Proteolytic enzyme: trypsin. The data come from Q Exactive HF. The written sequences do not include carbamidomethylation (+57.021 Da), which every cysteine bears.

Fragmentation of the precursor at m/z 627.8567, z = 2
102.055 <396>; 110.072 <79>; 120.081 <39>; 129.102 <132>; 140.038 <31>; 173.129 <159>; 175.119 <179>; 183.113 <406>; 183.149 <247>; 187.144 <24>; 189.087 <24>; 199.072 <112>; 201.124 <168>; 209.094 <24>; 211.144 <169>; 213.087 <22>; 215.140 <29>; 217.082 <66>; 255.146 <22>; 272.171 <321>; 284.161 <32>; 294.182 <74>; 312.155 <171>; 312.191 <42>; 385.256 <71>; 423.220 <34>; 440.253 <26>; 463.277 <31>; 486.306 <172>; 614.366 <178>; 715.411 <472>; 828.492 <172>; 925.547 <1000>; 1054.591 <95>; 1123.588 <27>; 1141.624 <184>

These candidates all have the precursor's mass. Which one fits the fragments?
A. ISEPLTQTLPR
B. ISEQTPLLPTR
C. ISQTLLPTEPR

Best fit: A
Matched b and y ions by option: 12 for A, 7 for B and 5 for C.

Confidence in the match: secure, 99%
Peak labels: 175.12 = y1, 272.17 = y2, 385.26 = y3, 486.31 = y4, 614.37 = y5, 715.41 = y6, 828.49 = y7, 925.55 = y8, 463.28 = y8^2+, 1054.59 = y9, 1141.62 = y10, 201.12 = b2, 255.15 = y2-NH3, 183.11 = b2-H2O, 312.16 = b3-H2O, 173.13 = a2, 183.15 = internal PL-CO, 187.14 = internal LT-CO, 189.09 = internal SE-CO, 199.07 = internal SE-H2O, 211.14 = internal PL, 215.14 = internal LT, 217.08 = internal SE, 294.18 = internal PLT-H2O, 312.19 = internal PLT, 440.25 = internal PLTQ, 102.06 = Imm-E